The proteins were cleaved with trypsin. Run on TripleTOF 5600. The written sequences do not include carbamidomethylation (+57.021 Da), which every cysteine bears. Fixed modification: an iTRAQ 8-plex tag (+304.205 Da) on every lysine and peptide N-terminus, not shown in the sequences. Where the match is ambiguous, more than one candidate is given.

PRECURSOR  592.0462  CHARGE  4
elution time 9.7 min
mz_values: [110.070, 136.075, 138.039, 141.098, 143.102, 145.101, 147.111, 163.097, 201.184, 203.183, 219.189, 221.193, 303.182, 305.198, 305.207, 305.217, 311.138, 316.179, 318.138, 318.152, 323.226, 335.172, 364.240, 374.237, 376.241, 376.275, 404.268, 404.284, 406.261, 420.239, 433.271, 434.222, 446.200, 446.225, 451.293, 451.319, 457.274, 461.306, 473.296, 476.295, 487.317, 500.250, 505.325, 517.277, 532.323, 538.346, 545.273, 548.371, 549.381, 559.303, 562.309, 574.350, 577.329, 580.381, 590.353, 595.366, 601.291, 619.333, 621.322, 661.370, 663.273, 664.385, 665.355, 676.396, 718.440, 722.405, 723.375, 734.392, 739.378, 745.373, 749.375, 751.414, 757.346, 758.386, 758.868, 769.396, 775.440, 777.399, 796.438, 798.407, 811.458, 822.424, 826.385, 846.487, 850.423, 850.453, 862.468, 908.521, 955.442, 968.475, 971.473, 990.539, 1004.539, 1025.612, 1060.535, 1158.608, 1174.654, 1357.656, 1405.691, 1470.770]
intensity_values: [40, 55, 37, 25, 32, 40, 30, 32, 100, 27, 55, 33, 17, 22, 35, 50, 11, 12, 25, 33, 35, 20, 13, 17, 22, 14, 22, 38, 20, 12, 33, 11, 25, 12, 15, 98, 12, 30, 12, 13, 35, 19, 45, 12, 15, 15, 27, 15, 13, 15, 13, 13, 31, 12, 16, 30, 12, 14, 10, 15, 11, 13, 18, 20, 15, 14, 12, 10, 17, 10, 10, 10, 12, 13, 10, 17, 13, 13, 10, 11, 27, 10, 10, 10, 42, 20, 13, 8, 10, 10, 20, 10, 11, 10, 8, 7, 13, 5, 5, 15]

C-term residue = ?
Lysine, written K.

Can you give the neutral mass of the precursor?
The calculation (m/z − 1.00728) × 4 returns 2364.156 Da.

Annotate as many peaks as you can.
136.08: immonium Y, 404.28: b1, 446.20: QPGY internal, 451.32: y1, 487.32: b2-H2O, 505.33: b2, 538.35: y2, 545.27: PGYQV internal, 595.37: y3, 665.36: b3, 749.38: y11-H2O^2, 758.39: y11^2, 811.46: y5, 850.45: b5, 971.47: y6

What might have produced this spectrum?
VTCGQPGYQVCSEGSK
Assignment confidence: 0.99

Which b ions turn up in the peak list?
b1, b2, b3 and b5.